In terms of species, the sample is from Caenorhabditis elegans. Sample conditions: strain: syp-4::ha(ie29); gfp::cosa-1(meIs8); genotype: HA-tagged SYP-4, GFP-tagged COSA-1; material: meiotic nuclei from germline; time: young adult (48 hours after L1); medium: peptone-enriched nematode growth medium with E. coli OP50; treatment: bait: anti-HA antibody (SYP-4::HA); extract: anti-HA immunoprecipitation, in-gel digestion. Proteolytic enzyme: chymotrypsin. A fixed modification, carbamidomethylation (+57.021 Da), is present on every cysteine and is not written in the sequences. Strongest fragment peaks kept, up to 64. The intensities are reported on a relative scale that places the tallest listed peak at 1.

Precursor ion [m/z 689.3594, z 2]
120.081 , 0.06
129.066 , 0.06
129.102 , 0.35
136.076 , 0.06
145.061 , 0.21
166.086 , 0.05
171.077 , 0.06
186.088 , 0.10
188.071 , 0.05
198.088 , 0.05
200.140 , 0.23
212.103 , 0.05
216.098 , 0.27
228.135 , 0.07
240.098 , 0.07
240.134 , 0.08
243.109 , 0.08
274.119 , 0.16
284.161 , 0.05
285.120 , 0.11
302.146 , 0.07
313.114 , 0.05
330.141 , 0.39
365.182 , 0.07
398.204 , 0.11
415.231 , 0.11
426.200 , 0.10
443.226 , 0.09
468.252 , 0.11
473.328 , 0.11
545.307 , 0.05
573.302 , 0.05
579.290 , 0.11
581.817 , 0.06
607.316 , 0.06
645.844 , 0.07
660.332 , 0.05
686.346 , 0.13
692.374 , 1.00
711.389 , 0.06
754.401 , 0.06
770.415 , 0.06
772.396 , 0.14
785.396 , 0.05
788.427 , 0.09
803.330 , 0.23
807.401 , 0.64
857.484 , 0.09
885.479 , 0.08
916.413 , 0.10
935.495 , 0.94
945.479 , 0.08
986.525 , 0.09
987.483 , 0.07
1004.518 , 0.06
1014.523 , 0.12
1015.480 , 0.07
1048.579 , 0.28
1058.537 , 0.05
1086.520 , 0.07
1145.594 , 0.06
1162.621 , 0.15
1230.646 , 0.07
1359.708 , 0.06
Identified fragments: 166.086 = y1 | 579.290 = y4 | 692.374 = y5 | 807.401 = y6 | 935.495 = y7 | 468.252 = y7²⁺ | 1048.579 = y8 | 1162.621 = y9 | 581.817 = y9²⁺ | 645.844 = y11²⁺ | 145.061 = b2 | 216.098 = b3 | 330.141 = b4 | 443.226 = b5 | 686.346 = b7 | 1145.594 = y9-NH3 | 573.302 = y9-NH3²⁺ | 198.088 = b3-H2O | 313.114 = b4-NH3 | 426.200 = b5-NH3 | 302.146 = a4 | 415.231 = a5 | 129.066 = internal-GA | 186.088 = internal-AN | 200.140 = internal-NI-CO | 228.135 = internal-NI | 243.109 = internal-GAN | 120.081 = imm(F)
Top candidate: SGANIKDIREQF
ID confidence: high
Monoisotopic mass: 1376.7048 Da
Share of listed intensity explained: 64%
Bonds covered: 9 of 11
Protein match: K Homology domain-containing protein (nova-1, A0A4V0ILI5)
Location: 156-167
Protein's organism: Caenorhabditis elegans
Termini: one end was not made by the enzyme